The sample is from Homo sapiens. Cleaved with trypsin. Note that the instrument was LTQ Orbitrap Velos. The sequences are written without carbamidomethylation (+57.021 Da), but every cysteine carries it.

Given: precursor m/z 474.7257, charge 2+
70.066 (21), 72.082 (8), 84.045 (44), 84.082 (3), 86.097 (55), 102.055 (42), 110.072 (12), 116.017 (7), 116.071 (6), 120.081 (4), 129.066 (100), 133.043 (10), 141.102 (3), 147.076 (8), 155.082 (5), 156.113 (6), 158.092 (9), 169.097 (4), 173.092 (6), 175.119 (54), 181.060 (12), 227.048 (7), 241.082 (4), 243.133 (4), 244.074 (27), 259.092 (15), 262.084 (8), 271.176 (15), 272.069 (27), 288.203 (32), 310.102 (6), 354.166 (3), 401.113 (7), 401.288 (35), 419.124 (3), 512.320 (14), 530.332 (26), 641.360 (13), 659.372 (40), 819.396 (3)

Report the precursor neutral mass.
First m/z − 1.00728, then × 2: 947.437 Da.

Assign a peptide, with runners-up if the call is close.
  ECEEIIR: high

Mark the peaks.
84.045 Imm-E-H2O; 86.097 Imm-L/I; 102.055 a1; 133.043 Imm-C(cam); 158.092 y1-NH3; 175.119 y1; 241.082 internal-EE-H2O; 243.133 internal-EI; 259.092 internal-EE; 262.084 a2; 271.176 y2-NH3; 272.069 b2-H2O; 288.203 y2; 401.113 b3-H2O; 401.288 y3; 419.124 b3; 512.320 y4-H2O; 530.332 y4; 641.360 y5-H2O; 659.372 y5; 819.396 y6